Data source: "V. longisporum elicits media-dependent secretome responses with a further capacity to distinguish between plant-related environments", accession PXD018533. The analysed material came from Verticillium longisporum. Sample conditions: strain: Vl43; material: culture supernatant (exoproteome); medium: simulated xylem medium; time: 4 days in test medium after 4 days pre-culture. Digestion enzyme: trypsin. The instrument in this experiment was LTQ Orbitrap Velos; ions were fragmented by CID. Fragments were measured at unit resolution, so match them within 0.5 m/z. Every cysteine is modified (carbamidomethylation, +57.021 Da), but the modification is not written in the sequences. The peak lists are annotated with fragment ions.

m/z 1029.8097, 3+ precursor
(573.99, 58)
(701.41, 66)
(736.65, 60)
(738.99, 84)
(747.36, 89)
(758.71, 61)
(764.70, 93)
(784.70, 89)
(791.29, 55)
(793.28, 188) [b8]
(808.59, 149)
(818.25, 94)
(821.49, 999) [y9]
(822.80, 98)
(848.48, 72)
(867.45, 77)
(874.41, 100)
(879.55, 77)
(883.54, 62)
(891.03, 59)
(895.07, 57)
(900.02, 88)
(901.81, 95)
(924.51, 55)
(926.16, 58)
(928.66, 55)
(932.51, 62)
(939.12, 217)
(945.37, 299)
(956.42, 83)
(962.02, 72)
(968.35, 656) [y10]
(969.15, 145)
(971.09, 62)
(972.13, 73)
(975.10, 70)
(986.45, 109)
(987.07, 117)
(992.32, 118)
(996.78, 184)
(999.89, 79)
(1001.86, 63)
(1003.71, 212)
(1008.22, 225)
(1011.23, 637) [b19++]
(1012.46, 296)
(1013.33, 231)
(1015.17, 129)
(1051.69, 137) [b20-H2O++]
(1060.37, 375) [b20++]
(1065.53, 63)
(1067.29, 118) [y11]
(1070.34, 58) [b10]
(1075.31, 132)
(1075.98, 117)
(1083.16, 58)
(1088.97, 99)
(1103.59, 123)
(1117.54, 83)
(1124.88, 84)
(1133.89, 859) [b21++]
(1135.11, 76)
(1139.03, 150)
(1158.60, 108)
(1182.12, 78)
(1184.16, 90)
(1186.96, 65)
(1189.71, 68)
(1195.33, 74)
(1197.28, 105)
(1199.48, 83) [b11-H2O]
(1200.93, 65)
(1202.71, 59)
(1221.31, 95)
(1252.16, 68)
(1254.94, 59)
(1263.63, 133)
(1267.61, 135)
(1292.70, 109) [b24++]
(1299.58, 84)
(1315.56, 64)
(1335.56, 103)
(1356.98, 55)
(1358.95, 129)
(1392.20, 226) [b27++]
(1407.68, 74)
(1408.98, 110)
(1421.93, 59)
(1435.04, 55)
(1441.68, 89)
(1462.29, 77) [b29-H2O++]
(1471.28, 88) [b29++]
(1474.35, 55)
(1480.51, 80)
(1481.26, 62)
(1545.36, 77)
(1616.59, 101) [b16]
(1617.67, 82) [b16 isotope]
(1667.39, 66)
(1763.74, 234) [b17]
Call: AAGLFDAFNYM(+15.99)GEAAAFQEVFPGYGAASAK
Match confidence: probable, 90%
Lower-ranked matches: n/a
Precursor mass error: -1.5 ppm
Share of listed intensity explained: 38%
Backbone bonds with an ion: 10 of 29
Measured neutral mass: 3086.407 Da